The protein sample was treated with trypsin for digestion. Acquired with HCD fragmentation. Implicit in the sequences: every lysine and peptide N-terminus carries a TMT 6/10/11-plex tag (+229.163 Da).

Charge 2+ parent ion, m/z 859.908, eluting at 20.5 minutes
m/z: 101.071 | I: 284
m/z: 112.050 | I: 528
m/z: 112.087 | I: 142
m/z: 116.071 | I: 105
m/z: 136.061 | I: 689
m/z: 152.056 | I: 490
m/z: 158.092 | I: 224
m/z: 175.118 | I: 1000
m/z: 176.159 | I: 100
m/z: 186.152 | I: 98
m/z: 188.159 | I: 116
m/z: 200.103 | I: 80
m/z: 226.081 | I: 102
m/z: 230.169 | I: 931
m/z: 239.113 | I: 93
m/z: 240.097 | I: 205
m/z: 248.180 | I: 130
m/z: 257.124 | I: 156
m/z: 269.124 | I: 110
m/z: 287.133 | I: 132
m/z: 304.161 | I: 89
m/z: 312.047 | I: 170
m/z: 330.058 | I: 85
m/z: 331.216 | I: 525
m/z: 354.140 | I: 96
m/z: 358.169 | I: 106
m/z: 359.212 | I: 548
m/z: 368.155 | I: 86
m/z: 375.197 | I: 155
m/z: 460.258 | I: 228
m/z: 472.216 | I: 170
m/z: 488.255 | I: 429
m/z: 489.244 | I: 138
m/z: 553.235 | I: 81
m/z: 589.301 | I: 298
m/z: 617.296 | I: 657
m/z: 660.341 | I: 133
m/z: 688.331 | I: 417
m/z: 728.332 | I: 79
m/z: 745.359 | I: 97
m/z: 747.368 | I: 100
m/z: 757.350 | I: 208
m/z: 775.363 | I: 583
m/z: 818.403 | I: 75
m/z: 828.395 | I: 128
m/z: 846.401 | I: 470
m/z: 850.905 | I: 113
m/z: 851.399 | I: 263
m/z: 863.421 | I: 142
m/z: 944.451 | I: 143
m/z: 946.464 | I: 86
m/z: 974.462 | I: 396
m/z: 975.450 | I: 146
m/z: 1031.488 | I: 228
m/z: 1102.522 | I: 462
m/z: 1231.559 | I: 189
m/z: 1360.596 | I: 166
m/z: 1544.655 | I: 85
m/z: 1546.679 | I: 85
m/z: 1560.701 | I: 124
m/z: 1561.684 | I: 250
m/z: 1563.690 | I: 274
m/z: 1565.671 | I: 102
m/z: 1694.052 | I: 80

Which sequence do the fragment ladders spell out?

The 2+ precursor at m/z 859.908 corresponds to a neutral mass of 1717.801 Da.

Stepping through the y ions from the C-terminus, beginning from water plus a proton (19.018):
y1 175.118: +156.100 = R
y2 304.161: +129.043 = E
y3 375.197: +71.036 = A
y4 489.244: +114.047 = N
y6 745.359: +256.115 = perhaps Q + Q
y8 944.451: +199.092 = a gap that fits A + Q (order open)
y9 1031.488: +87.037 = S
y11 1231.559: +200.071 = a gap that fits A + E, or C + P (order open)
y12 1360.596: +129.037 = E
Subtract the last y ion from the whole peptide (MH+): 358.21 = E with the terminal +229.16

We read the b series from the N-terminus, starting from a proton (1.007):
b1 359.212: +358.205 = E with the terminal +229.16
b2 488.255: +129.043 = E
b3 617.296: +129.041 = E
b4 688.331: +71.035 = A
b5 775.363: +87.032 = S
b6 846.401: +71.038 = A
b7 974.462: +128.061 = Q
b8 1102.522: +128.060 = Q

Joining the ladders at b 1102.522 and y 489.244: 128.05 = Q

The matching peptide is EEEASAQQQNAER; 1717.807 Da is its calculated mass.

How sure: 90%
Fragment assignments:
- 175.118: y1
- 304.161: y2
- 375.197: y3
- 489.244: y4
- 745.359: y6
- 944.451: y8
- 1031.488: y9
- 1231.559: y11
- 1360.596: y12
- 359.212: b1
- 488.255: b2
- 617.296: b3
- 688.331: b4
- 775.363: b5
- 846.401: b6
- 974.462: b7
- 1102.522: b8
- 158.092: y1-NH3
- 287.133: y2-NH3
- 358.169: y3-NH3
- 472.216: y4-NH3
- 728.332: y6-NH3
- 757.350: b5-H2O
- 828.395: b6-H2O
- 331.216: a1
- 460.258: a2
- 589.301: a3
- 660.341: a4
- 747.368: a5
- 818.403: a6
- 946.464: a7
- 850.905: parent-H2O²⁺
- 851.399: parent-NH3²⁺
- 200.103: internal-AQ
- 257.124: internal-QQ
- 101.071: imm. Q
- 112.087: imm. R-NH3
- 230.169: cleaved tag